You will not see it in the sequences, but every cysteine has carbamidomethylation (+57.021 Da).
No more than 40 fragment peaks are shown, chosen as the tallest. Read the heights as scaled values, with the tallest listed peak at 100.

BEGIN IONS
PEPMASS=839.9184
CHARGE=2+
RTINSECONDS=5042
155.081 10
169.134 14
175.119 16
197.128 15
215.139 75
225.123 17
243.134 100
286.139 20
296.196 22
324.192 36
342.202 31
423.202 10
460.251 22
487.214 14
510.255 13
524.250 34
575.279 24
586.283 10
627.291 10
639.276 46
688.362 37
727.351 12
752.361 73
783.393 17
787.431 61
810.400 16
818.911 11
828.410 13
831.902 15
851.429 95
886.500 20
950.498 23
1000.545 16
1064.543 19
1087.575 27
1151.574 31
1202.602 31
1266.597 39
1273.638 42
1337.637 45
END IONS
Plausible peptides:
- ELVADSNVVLDTTM(+15.99)R, very strong, 99%
Mods: oxidation on M14
Theoretical neutral mass: 1677.8244 Da
Precursor error: -1.3 ppm
Matched intensity: 87%
Cleavages seen: 12 of 14
Protein match: Cartilage oligomeric matrix protein (COMP, P49747)
Residues: 704-718
Species: Homo sapiens
Measured neutral mass: 1677.822 Da
Cleavage: one end was not made by the enzyme
Explained peaks: 175.119 y1, 423.202 y3, 524.250 y4, 639.276 y5, 752.361 y6, 851.429 y7, 950.498 y8, 1064.543 y9, 1151.574 y10, 1266.597 y11, 1337.637 y12, 243.134 b2, 342.202 b3, 828.410 b8, 460.251 y4-CH4SO, 575.279 y5-CH4SO, 688.362 y6-CH4SO, 787.431 y7-CH4SO, 886.500 y8-CH4SO, 1000.545 y9-CH4SO, 1087.575 y10-CH4SO, 1202.602 y11-CH4SO, 1273.638 y12-CH4SO, 225.123 b2-H2O, 324.192 b3-H2O, 510.255 b5-H2O, 810.400 b8-H2O, 215.139 a2, 286.139 internal-VAD

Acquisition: The origin of the sample is Homo sapiens. Enzyme: trypsin. Tandem mass spectra were obtained on Orbitrap Fusion Lumos by means of HCD fragmentation.